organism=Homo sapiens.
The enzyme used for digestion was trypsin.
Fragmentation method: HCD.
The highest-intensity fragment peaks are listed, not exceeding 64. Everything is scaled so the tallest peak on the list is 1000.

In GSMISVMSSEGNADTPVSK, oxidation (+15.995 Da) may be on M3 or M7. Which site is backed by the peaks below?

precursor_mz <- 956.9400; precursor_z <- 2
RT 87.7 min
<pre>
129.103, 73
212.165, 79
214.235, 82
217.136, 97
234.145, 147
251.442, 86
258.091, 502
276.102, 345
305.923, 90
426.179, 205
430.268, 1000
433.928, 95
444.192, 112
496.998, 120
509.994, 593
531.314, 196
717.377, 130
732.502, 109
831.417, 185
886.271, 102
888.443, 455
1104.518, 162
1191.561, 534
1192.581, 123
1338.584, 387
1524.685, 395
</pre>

Position of the modification: M7. Written out: GSMISVM[Oxidation]SSEGNADTPVSK. What is seen for b3+ at 276.102, y13+ at 1338.584 and y15+ at 1524.685 fits M7 and does not fit M3.

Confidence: confident, 99%
Marked peaks: y4+ 430.268 | b3-H2O+ 258.091 | y9+ 888.443 | y15+ 1524.685 | y13+ 1338.584 | b3+ 276.102 | y5+ 531.314 | y8+ 831.417 | y11+ 1104.518 | y2+ 234.145 | y7+ 717.377 | y1-H2O+ 129.103